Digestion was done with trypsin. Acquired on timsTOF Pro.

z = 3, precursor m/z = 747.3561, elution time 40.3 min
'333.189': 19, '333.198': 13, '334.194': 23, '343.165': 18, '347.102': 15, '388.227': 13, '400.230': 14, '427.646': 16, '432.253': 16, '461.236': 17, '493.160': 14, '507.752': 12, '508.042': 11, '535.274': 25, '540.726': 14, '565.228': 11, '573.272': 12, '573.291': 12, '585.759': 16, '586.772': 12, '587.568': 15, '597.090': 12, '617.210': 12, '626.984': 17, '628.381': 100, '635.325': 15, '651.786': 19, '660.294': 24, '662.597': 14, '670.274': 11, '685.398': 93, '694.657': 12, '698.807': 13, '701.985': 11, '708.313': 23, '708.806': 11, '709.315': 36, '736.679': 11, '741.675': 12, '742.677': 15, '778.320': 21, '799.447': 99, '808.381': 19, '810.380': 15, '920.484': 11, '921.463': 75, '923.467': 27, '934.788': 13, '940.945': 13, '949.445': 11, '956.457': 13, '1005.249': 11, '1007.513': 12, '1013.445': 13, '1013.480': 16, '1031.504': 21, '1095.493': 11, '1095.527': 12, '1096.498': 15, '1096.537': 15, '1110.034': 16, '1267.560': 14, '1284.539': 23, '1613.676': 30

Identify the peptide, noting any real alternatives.
NM(+15.99)VHPNVIC(+71.04)DGC(+71.04)NGPVVGTR, firm

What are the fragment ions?
y3	333.19
y7-H2O++	334.19
C(+71.04)DG internal	347.10
y8++	400.23
y4	432.25
b8++	461.24
y11++	573.27
y6	628.38
y12-NH3++	651.79
y12++	660.29
y7	685.40
y13-NH3++	708.31
b6	709.32
p-NH3+++	741.68
b13++	778.32
y8	799.45
b7	808.38
b8	921.46
y9-NH3	956.46
y10-NH3	1013.48
b9	1095.49
b9 M+1	1096.50
b11	1267.56

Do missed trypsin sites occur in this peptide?
The peptide contains none.

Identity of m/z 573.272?
m/z 573.272 is labelled y11++, which refers to the last 11 residues (DGCNGPVVGTR), charge 2+.

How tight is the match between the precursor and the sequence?
The calculated m/z is 747.3505, so the error is +7.5 ppm.